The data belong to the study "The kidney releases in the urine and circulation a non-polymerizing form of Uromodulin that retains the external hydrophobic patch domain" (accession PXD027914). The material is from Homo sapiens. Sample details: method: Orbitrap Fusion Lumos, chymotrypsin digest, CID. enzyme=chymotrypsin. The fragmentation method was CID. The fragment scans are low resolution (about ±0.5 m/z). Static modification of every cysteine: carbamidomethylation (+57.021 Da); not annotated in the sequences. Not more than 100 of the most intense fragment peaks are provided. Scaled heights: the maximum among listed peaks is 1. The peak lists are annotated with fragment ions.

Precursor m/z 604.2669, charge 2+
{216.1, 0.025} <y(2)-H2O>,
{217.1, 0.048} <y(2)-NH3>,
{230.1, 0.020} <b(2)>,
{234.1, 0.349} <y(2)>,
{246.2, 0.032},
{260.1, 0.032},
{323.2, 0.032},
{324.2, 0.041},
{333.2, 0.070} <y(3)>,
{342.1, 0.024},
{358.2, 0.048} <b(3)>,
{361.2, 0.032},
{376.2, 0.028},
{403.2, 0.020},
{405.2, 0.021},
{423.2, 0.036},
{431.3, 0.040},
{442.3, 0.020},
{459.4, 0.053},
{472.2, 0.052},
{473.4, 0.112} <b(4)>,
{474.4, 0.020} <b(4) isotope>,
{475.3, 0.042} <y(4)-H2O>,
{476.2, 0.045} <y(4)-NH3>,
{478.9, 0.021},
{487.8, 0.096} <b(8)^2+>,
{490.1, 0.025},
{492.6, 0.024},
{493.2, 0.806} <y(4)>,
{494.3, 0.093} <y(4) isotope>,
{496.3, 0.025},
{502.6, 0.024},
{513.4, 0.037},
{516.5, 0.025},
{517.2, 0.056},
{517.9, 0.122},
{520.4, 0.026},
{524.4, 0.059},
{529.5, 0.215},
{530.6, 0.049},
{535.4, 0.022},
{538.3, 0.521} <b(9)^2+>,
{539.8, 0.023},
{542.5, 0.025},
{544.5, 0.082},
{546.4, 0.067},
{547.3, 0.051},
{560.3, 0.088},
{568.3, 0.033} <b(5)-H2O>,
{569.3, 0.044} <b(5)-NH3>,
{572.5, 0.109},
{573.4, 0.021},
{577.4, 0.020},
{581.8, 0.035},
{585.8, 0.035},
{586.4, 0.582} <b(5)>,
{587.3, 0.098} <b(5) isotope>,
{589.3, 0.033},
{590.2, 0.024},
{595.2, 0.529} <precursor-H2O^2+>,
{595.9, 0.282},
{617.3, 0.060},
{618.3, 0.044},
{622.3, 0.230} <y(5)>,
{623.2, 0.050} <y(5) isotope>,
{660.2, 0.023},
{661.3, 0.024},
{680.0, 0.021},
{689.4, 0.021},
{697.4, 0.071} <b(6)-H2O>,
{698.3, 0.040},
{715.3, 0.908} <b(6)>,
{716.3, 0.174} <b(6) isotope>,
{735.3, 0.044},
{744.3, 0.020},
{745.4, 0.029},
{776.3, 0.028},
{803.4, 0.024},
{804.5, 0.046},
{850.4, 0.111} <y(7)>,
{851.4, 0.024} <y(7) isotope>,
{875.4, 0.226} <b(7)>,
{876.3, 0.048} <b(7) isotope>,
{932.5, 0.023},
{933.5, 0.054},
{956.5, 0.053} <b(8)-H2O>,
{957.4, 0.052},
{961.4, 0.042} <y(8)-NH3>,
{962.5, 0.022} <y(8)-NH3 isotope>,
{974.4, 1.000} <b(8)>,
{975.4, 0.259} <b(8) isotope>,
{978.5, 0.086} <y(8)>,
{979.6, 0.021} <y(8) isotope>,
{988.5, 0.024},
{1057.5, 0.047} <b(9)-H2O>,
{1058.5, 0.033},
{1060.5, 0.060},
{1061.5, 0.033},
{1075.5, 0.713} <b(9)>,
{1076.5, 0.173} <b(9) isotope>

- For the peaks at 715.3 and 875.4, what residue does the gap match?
  With a residue mass of 160.0, cysteine (C) with carbamidomethylation matches the gap of 160.1.

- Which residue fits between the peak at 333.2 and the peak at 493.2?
  The spacing of 160.0 matches cysteine (C) with carbamidomethylation, whose residue mass is 160.0.

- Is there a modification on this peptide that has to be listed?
  No reportable modification.

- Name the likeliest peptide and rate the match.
  DNKDLECVTN, confident, 99%

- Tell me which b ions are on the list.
  b2, b3, b4, b5, b6, b7, b8 and b9.